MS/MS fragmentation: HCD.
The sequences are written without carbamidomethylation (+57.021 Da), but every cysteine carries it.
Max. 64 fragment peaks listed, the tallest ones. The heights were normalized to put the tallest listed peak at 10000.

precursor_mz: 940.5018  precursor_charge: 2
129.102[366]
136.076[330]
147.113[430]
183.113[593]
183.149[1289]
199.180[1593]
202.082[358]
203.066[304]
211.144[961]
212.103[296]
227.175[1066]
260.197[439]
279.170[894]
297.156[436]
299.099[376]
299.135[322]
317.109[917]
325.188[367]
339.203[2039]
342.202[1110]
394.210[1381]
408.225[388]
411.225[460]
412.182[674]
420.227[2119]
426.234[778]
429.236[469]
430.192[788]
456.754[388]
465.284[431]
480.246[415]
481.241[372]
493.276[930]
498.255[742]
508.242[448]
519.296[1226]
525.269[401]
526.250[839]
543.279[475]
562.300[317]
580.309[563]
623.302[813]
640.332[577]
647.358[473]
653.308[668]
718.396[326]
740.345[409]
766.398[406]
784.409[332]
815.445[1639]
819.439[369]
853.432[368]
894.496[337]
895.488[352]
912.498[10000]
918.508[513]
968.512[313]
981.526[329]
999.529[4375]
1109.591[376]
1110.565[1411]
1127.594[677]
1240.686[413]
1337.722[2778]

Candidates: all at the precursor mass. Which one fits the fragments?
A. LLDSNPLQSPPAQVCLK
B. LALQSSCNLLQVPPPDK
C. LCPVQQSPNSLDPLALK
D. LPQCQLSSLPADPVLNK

Answer: A
Tally of matched b and y ions: 19 for A, 1 for B, 2 for C and 3 for D.

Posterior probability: 0.99
Peak identities: y1-18 = 129.102; y1 = 147.113; int(PL-28) = 183.149; a2 = 199.180; int(SN) = 202.082; int(DS) = 203.066; int(PL) = 211.144; int(NP) = 212.103; b2 = 227.175; y2 = 260.197; int(PAQ) = 297.156; int(DSN-18) = 299.099; int(SNP) = 299.135; int(DSN) = 317.109; int(NPL) = 325.188; int(PLQ) = 339.203; b3 = 342.202; int(PPAQ) = 394.210; b4-18 = 411.225; y3 = 420.227; int(PLQS) = 426.234; b4 = 429.236; int(LDSN) = 430.192; y8^2 = 456.754; int(PPAQV) = 493.276; y4 = 519.296; b5-18 = 525.269; b5-17 = 526.250; b5 = 543.279; b6-17 = 623.302; b6 = 640.332; y5 = 647.358; int(PPAQVC) = 653.308; y6 = 718.396; y7 = 815.445; y8 = 912.498; b9 = 968.512; y9-18 = 981.526; y9 = 999.529; y10-18 = 1109.591; y10-17 = 1110.565; y10 = 1127.594; y11 = 1240.686; y12 = 1337.722